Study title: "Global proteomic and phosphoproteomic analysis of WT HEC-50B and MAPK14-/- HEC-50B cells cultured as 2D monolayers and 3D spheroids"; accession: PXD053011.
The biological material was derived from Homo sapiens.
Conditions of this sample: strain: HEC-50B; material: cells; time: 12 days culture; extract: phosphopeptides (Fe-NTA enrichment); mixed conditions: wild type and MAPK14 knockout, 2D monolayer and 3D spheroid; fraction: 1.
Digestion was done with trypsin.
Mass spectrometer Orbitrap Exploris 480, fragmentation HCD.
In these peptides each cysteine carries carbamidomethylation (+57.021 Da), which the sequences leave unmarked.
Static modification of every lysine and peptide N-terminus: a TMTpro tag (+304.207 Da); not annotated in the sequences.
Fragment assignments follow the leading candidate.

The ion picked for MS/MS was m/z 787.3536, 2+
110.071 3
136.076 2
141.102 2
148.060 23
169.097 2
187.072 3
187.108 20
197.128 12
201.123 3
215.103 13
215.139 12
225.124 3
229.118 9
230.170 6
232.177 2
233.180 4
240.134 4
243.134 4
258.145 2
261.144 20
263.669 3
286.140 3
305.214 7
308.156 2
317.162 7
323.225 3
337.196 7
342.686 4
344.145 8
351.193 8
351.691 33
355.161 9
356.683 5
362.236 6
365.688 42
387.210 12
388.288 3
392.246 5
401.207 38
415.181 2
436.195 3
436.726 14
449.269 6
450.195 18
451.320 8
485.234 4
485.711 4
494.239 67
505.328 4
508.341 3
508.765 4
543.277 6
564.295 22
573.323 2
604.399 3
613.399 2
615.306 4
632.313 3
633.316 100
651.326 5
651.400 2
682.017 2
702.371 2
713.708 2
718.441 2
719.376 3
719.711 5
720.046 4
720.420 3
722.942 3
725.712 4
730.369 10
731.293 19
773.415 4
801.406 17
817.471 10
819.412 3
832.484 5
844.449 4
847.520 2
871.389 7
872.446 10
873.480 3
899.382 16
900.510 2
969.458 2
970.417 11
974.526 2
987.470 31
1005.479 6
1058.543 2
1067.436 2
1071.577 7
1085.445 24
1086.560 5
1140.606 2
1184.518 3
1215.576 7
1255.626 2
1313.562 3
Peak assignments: 148.060 (y1), 240.134 (int(PAA)), 243.134 (y2-H2O), 261.144 (y2), 286.140 (int(ADV)), 305.214 (cleaved tag), 344.145 (int(DVE)), 355.161 (int(PAAD)), 362.236 (b1), 415.181 (int(ADVE)), 449.269 (b2), 564.295 (b3), 633.316 (b4-H3PO4), 730.369 (b5-H3PO4), 731.293 (b4), 801.406 (b6-H3PO4), 871.389 (a6), 872.446 (b7-H3PO4), 899.382 (b6), 970.417 (b7), 987.470 (b8-H3PO4), 1067.436 (b8-H2O), 1085.445 (b8), 1184.518 (b9), 1215.576 (b10-H3PO4), 1313.562 (b10)
Leading candidate: GSDS[+79.9663]PAADVEIE 99%
Modifications: phosphorylation on S4; Monoisotopic mass: 1572.6881 Da; Backbone bonds with an ion: 10 of 11; Protein match: Splicing factor 3B subunit 2 (SF3B2, Q13435); Organism: Homo sapiens; Cleavage: one end was not made by the enzyme; Residues the ladder does not order: P5-A6